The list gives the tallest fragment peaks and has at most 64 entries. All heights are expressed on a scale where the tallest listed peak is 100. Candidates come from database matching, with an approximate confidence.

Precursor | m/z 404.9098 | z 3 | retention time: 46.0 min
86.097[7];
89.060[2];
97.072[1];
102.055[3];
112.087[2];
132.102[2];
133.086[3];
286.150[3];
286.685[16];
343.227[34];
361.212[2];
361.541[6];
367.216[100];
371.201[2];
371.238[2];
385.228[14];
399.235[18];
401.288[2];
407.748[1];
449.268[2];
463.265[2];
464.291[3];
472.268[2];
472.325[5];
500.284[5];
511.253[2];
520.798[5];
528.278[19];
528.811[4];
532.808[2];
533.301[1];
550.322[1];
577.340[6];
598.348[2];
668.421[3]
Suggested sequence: REIEGRAIRL, firm, 99%
Mass error: -1.9 ppm
Matched intensity: 41%
Backbone bonds with an ion: 8 of 9
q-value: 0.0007
Protein: Nucleolin (NCL, P19338)
Position in protein: 546-555
Order not shown by the fragments: G5-R6
Fragment annotation:
343.227  y6^2
528.278  b4
399.235  b3
86.097  immonium L/I
472.325  y4
500.284  a4
528.811  y9^2
464.291  y8^2
286.150  b2
668.421  y6-17
102.055  immonium E
112.087  immonium R-17
371.201  b6^2
511.253  b4-17
463.265  b8^2
132.102  y1
371.238  a3
401.288  y3
407.748  y7^2

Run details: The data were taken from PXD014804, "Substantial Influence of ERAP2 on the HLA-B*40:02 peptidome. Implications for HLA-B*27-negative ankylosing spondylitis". The sample was taken from Homo sapiens. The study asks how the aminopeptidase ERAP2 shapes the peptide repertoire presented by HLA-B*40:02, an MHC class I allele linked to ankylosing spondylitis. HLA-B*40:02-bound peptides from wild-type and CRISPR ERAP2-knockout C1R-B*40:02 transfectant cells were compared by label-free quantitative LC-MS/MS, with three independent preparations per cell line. Which protease was used? None; the peptides were measured undigested. Instrument: Q Exactive, HCD.